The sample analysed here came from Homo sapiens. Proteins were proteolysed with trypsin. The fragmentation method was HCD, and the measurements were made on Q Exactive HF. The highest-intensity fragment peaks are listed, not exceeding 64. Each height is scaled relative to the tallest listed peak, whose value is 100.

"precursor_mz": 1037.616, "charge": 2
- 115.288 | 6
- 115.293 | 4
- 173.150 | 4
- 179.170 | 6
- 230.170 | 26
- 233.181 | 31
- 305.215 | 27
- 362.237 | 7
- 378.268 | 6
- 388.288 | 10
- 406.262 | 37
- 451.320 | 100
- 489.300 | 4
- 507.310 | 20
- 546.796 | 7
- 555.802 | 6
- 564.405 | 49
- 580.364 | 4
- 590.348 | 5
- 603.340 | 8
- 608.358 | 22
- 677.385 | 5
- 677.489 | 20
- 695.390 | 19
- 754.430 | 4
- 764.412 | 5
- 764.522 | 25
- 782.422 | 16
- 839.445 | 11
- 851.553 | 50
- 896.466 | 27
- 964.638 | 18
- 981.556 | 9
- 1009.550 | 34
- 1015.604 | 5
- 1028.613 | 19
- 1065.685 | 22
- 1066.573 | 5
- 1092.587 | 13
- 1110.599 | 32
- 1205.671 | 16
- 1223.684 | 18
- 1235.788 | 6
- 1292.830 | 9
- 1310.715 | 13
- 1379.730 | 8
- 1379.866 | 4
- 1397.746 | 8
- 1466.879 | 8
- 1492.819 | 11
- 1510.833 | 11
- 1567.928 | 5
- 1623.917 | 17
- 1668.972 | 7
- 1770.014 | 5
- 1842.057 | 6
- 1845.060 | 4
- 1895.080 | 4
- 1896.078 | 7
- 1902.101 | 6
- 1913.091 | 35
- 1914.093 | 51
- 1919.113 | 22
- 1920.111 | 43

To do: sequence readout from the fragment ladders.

With m/z 1037.616 and charge 2+, the precursor has a neutral mass of 2073.217 Da.

Reading the y ions from the C-terminus, with water plus a proton (19.018) as the start:
y1 451.320: +432.302 = K(+304.21)
y2 564.405: +113.085 = L/I
y3 677.489: +113.084 = L/I
y4 764.522: +87.033 = S
y5 851.553: +87.031 = S
y6 964.638: +113.085 = L/I
y7 1065.685: +101.047 = T
y9 1235.788: +170.103 = a gap (could be A + V, or G + L/I, in either order)
y? 1466.879: +231.091 = residues left unassigned
y? 1567.928: +101.049 = T
y? 1668.972: +101.044 = T
Step from the final y ion to the whole peptide (MH+): 405.25 = T with the terminal +304.21

b series | from N-terminus | start H+ (1.007):
b1 406.262: +405.255 = T with the terminal +304.21
b2 507.310: +101.048 = T
b3 608.358: +101.048 = T
b4 695.390: +87.032 = S
b5 782.422: +87.032 = S
b6 839.445: +57.023 = G
b7 896.466: +57.021 = G
b8 1009.550: +113.084 = L/I
b9 1110.599: +101.049 = T
b10 1223.684: +113.085 = L/I
b11 1310.715: +87.031 = S
b12 1397.746: +87.031 = S
b13 1510.833: +113.087 = L/I
b14 1623.917: +113.084 = L/I
From: last b ion; to: whole peptide (MH+ - H2O); difference: 432.30 = K(+304.21)

(tmtpro)-TTTSSGGLTISSLLK(tmtpro) is the matched peptide, and its calculated mass is 2073.218 Da. The masses do not tell L from I, so that choice is not read from the ladders.

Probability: 99%
Explained peaks: cleaved tag = 305.215, a1 = 378.268, b1 = 406.262, y1 = 451.320, b2-18 = 489.300, b2 = 507.310, y2 = 564.405, a3 = 580.364, b3-18 = 590.348, b3 = 608.358, b4-18 = 677.385, y3 = 677.489, b4 = 695.390, a5 = 754.430, b5-18 = 764.412, y4 = 764.522, b5 = 782.422, b6 = 839.445, y5 = 851.553, b7 = 896.466, y6 = 964.638, a8 = 981.556, b8 = 1009.550, prec-18(2+) = 1028.613, y7 = 1065.685, b9-18 = 1092.587, b9 = 1110.599, b10-18 = 1205.671, b10 = 1223.684, y9 = 1235.788, b11 = 1310.715, b12-18 = 1379.730, b12 = 1397.746, y12 = 1466.879, b13-18 = 1492.819, b13 = 1510.833, y13 = 1567.928, b14 = 1623.917, y14 = 1668.972